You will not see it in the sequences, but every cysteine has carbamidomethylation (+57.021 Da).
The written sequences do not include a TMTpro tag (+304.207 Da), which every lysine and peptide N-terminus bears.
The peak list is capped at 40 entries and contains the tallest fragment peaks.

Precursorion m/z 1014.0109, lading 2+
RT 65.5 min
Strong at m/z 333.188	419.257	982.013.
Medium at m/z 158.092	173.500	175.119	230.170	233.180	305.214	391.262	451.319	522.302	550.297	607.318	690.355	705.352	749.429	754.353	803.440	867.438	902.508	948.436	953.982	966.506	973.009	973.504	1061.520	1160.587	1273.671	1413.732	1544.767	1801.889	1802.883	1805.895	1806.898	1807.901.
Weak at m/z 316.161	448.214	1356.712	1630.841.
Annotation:
- 175.119: y(1) +R
- 333.188: y(3) +GT
- 448.214: y(4) +D
- 705.352: y(7) +GSL
- 948.436: y(9) +NE
- 1061.520: y(10) +I
- 1160.587: y(11) +V
- 1273.671: y(12) +I
- 419.257: b(1) +N
- 550.297: b(2) +M
- 607.318: b(3) +G
- 754.353: b(4) +M(ox)
- 867.438: b(5) +I
- 966.506: b(6) +V
- 158.092: y(1)-17
- 316.161: y(3)-17
- 1356.712: y(13)-64
- 1413.732: y(14)-64
- 1544.767: y(15)-64
- 690.355: b(4)-64
- 803.440: b(5)-64
- 902.508: b(6)-64
- 1630.841: b(13)-64
- 391.262: a(1)
- 522.302: a(2)
- 982.013: prec-64^2
- 305.214: tag ion
First choice: NMGM(ox)IVINEGSLDGTR 99%
Modifications: oxidation on M4; Molecular formula: C77[13C]7H144N22[15N]2O29S2; Mass error: -3.7 ppm; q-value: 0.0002; Protein: Phospholipid-transporting ATPase (Atp8a1, A6JDA0); Species: Rattus norvegicus; Observed mass: 2026.007 Da

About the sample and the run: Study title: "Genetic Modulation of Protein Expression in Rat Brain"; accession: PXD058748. Material from Rattus norvegicus was analysed. The sample: material: whole brain. The protease used was trypsin. Instrument: Orbitrap Fusion; fragmentation: HCD.